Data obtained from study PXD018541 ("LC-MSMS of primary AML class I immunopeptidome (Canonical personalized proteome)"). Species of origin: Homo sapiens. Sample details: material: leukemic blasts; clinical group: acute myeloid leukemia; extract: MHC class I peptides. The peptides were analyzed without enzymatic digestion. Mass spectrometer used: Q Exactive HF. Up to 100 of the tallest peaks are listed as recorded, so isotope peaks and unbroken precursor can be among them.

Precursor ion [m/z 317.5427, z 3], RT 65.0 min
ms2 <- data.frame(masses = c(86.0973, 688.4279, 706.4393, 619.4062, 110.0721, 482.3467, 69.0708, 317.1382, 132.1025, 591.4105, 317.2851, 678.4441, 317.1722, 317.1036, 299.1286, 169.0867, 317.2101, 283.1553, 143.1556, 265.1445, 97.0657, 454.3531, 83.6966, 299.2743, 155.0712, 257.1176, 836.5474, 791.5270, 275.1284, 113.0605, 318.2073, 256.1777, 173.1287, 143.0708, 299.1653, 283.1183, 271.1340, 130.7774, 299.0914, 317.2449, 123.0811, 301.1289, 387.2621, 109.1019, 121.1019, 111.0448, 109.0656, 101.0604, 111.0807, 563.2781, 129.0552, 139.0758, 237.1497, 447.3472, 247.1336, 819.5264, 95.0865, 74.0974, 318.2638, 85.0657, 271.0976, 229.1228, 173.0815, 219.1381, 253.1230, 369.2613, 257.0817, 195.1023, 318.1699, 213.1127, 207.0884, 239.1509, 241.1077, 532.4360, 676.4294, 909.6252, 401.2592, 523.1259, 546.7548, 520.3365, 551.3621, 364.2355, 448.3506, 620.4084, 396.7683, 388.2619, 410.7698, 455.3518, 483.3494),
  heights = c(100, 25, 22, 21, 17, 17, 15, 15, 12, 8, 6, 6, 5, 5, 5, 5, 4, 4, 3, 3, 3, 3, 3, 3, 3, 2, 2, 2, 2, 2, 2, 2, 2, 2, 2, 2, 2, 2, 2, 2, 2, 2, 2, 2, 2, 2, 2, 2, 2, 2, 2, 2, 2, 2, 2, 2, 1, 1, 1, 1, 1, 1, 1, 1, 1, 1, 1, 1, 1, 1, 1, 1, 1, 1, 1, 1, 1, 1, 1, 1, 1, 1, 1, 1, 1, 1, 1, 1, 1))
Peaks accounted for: 132.1025: y1 +I, 256.1777: b2 +VR, 369.2613: b3 +I, 482.3467: b4 +I, 619.4062: b5 +H, 706.4393: b6 +S, 819.5264: b7 +L, 239.1509: b2-17, 688.4279: b6-18, 401.2592: b7-18^2, 454.3531: a4, 591.4105: a5, 678.4441: a6, 791.5270: a7, 364.2355: int(IIH), 520.3365: int(RIIH), 86.0973: Imm-L/I, 110.0721: Imm-H, 483.3494: b4 13C, 620.4084: b5 13C
Candidates: {"VRIIHSLI": "firm"}
Modified residues: none
Elemental formula: C44H79N13O10
Monoisotopic mass: 949.6073 Da
Precursor mass error: -1.1 ppm
Cleavages seen: 6 of 7
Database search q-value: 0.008
Protein match: Sterile alpha motif domain-containing protein 9 (SAMD9, Q5K651)
Protein's organism: Homo sapiens
Observed mass: 949.606 Da
Stretches of unproven order: V1-R2